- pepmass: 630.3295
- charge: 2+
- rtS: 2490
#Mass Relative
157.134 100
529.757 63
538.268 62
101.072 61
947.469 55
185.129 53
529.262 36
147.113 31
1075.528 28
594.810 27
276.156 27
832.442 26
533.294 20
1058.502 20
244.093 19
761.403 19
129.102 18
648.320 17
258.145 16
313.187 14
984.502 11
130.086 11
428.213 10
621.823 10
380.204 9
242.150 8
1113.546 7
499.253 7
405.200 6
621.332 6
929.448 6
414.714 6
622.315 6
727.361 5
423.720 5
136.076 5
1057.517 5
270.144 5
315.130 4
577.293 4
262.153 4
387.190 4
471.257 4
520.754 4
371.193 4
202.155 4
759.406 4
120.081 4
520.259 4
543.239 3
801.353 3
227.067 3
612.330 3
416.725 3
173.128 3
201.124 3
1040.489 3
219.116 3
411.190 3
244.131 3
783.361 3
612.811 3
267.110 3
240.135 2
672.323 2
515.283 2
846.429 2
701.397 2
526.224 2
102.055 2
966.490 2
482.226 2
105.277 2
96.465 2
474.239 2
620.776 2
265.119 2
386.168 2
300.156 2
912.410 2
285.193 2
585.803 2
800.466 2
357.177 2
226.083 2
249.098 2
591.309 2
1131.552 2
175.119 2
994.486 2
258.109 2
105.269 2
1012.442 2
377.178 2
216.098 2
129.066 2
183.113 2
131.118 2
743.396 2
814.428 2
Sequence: ALQDALDKEEK
Confidence in the match: confident
Runners-up: none
PTMs: none
Chemical formula: C53H90N14O21
Theoretical neutral mass: 1258.6405 Da
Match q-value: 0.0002
Order not shown by the fragments: none
Identified fragments:
m/z 147.113: y1
m/z 276.156: y2
m/z 405.200: y3
m/z 533.294: y4
m/z 648.320: y5
m/z 761.403: y6
m/z 832.442: y7
m/z 416.725: y7^2
m/z 947.469: y8
m/z 474.239: y8^2
m/z 1075.528: y9
m/z 538.268: y9^2
m/z 594.810: y10^2
m/z 185.129: b2
m/z 313.187: b3
m/z 428.213: b4
m/z 499.253: b5
m/z 612.330: b6
m/z 727.361: b7
m/z 984.502: b9
m/z 1113.546: b10
m/z 129.102: y1-H2O
m/z 130.086: y1-NH3
m/z 258.145: y2-H2O
m/z 387.190: y3-H2O
m/z 515.283: y4-H2O
m/z 743.396: y6-H2O
m/z 814.428: y7-H2O
m/z 1057.517: y9-H2O
m/z 1058.502: y9-NH3
m/z 529.262: y9-H2O^2
m/z 529.757: y9-NH3^2
m/z 585.803: y10-H2O^2
m/z 411.190: b4-NH3
m/z 482.226: b5-NH3
m/z 966.490: b9-H2O
m/z 157.134: a2
m/z 285.193: a3
m/z 471.257: a5
m/z 216.098: internal QD-CO
m/z 242.150: internal LQ
m/z 244.093: internal QD
m/z 244.131: internal DK
m/z 300.156: internal DAL
m/z 315.130: internal QDA
m/z 357.177: internal LQD
m/z 101.072: imm. Q
m/z 102.055: imm. E

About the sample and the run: Species listed for the study: Caenorhabditis briggsae and Pristionchus pacificus. Experimental condition: material: whole animals (gravid adults); genotype: wild type; treatment: IgG control (rabbit IgG); time: adult; extract: immunoprecipitation. Proteolytic enzyme: trypsin. Note that the data were acquired on Q Exactive Plus with HCD fragmentation.